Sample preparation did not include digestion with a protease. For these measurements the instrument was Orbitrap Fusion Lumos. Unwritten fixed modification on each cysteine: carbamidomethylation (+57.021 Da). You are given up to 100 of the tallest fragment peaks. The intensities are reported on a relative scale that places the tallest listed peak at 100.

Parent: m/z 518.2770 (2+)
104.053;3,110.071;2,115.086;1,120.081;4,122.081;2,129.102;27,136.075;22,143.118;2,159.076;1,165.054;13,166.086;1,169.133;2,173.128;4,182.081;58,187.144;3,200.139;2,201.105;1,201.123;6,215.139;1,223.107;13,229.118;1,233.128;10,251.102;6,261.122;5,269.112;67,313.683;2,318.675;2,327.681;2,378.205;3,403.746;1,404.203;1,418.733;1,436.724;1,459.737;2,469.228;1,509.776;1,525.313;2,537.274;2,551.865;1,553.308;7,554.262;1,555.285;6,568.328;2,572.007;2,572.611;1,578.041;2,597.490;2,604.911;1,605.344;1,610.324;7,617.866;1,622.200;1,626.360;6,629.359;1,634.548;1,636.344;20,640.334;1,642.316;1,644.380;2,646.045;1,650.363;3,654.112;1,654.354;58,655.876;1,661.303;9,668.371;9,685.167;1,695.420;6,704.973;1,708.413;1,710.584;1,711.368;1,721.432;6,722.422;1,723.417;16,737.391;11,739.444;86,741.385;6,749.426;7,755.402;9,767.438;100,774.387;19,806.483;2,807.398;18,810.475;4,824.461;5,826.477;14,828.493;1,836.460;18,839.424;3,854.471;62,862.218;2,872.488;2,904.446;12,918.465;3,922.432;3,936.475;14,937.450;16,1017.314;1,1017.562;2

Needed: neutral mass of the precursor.
Subtract 1.00728 from the m/z and multiply the result by 2: 1034.539 Da.

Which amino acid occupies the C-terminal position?
Tyrosine [Y].

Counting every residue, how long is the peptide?
The peptide has 9 residues.

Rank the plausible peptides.
VPREATISY
Reliability: 99%

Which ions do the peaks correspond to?
767.438 = b7, 739.444 = a7, 269.112 = y2, 854.471 = b8, 654.354 = b6, 182.081 = y1, 136.075 = imm Y, 636.344 = b6-H2O, 836.460 = b8-H2O, 936.475 = y8, 826.477 = a8, 233.128 = b4-NH3^2+, 668.371 = int PREATI, 749.426 = b7-H2O, 553.308 = b5, 626.360 = a6, 251.102 = y2-H2O, 555.285 = int PREAT, 201.123 = int IS, 173.128 = int IS-CO, 839.424 = y7, 918.465 = y8-H2O, 187.144 = int TI-CO, 318.675 = b6-H2O^2+, 459.737 = y8-H2O^2+, 525.313 = a5, 327.681 = b6^2+, 169.133 = a2, 418.733 = b8-H2O^2+, 215.139 = int TI